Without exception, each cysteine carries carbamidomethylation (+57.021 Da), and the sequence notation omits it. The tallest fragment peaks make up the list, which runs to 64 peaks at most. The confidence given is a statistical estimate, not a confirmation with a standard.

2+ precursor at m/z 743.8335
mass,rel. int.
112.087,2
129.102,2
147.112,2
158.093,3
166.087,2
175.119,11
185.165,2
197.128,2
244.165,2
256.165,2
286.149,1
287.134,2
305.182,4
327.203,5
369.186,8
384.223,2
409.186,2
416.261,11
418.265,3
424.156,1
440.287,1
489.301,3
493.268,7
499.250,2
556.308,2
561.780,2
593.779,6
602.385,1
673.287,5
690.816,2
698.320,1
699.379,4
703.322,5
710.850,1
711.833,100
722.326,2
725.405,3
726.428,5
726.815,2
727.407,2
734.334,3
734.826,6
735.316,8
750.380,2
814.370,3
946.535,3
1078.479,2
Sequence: NADRTDLYEM[Oxidation]SR (confidence 0.90)
Modifications: oxidation on M10
Formula: C59H95N19O24S
Precursor error: +0.4 ppm
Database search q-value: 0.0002
Order taken from the database: N1-D3, R4-D6, L7-E9, M10-S11
Annotation: 112.09 (R-NH3 immonium), 158.09 (a2), 175.12 (y1), 409.19 (y3), 561.78 (y9-CH4SO++), 593.78 (y9++), 673.29 (b6), 711.83 (parent-CH4SO++), 734.83 (parent-H2O++), 735.32 (parent-NH3++), 750.38 (y6-CH4SO), 814.37 (y6), 1078.48 (b9)

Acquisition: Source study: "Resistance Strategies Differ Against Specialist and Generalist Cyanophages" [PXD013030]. Sample conditions: organism: Synechococcus; treatment: uninfected. Digestion protease: trypsin. The measurements used Q Exactive as the mass spectrometer and HCD for fragmentation.